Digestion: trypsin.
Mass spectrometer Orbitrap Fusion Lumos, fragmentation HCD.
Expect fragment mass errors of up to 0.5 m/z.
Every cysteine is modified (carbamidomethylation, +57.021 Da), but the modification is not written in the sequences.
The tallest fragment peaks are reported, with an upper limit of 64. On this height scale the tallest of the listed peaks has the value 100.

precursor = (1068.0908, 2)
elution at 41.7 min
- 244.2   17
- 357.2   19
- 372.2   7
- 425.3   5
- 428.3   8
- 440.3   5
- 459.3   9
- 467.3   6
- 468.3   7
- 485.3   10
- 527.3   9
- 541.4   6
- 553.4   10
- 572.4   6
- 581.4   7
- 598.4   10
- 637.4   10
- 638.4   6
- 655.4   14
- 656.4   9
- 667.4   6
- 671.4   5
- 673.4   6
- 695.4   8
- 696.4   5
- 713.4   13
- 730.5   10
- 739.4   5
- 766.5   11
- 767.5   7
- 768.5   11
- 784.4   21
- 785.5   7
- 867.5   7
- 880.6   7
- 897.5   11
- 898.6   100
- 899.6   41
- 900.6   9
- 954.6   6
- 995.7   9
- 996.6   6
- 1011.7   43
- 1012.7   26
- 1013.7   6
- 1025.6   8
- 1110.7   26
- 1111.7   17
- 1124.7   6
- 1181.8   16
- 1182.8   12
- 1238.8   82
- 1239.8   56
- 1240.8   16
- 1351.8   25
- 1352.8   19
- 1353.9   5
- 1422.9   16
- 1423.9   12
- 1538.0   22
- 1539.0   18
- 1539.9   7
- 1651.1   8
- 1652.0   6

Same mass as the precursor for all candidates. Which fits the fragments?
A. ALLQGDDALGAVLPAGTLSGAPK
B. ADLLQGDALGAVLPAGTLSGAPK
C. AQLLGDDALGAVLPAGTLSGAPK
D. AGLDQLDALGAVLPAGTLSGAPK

Final answer: D, AGLDQLDALGAVLPAGTLSGAPK.

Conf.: near certain, 99%
Fragment matches: [(898.6, "y10"), (1238.8, "y14"), (1239.8, "y14 isotope"), (1011.7, "y11"), (899.6, "y10 isotope"), (1110.7, "y12"), (1012.7, "y11 isotope"), (1351.8, "y15"), (1538.0, "y17"), (784.4, "b8"), (357.2, "b4"), (1352.8, "y15 isotope"), (1539.0, "y17 isotope"), (1111.7, "y12 isotope"), (244.2, "y2"), (1422.9, "y16"), (1181.8, "y13"), (655.4, "y7-H2O"), (713.4, "b7"), (1182.8, "y13 isotope"), (1423.9, "y16 isotope"), (897.5, "b9"), (766.5, "b8-H2O"), (485.3, "b5"), (598.4, "b6"), (730.5, "y8"), (459.3, "y5"), (1651.1, "y18"), (1025.6, "b11"), (695.4, "b7-H2O"), (785.5, "b8 isotope"), (581.4, "b6-NH3"), (468.3, "b5-NH3"), (372.2, "y4"), (673.4, "y7"), (1124.7, "b12"), (572.4, "y6"), (1652.0, "y18 isotope"), (954.6, "b10"), (667.4, "y15-H2O++"), (467.3, "b5-H2O")]